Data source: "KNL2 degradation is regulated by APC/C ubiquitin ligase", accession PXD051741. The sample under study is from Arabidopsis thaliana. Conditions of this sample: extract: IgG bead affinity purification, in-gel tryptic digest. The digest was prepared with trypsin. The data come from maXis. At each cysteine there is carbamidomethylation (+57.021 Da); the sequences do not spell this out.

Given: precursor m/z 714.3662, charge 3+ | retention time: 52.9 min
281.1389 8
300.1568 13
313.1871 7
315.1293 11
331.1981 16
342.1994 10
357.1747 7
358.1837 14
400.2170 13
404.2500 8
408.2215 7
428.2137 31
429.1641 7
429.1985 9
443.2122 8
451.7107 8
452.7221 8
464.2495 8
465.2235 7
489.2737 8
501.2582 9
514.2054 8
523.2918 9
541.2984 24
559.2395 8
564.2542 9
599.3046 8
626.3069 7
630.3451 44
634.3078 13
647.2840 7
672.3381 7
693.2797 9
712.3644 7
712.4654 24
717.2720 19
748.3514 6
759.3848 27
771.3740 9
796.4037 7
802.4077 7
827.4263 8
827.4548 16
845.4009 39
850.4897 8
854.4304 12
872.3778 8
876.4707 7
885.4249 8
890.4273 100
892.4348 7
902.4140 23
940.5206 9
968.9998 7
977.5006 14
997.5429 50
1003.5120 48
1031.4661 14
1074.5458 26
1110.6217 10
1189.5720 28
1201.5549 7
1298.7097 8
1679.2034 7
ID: STQILHFLGIEGPNTSDPSK
Match confidence: 0.90
Monoisotopic mass: 2140.0800 Da | Explained intensity: 31% | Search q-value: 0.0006 | Observed mass: 2140.077 Da | Stretches of unproven order: S1-F7, T15-D17, P18-K20
Fragment ions: 331.1981 [y3], 634.3078 [y6], 748.3514 [y7], 845.4009 [y8], 902.4140 [y9], 451.7107 [y9 2+], 1031.4661 [y10], 1201.5549 [y12], 827.4548 [b7], 940.5206 [b8], 997.5429 [b9], 1110.6217 [b10], 313.1871 [y3-H2O], 428.2137 [y4-H2O], 429.1985 [y4-NH3], 564.2542 [y11-NH3 2+], 796.4037 [b15-NH3 2+], 300.1568 [internal-GIE], 357.1747 [internal-GIEG]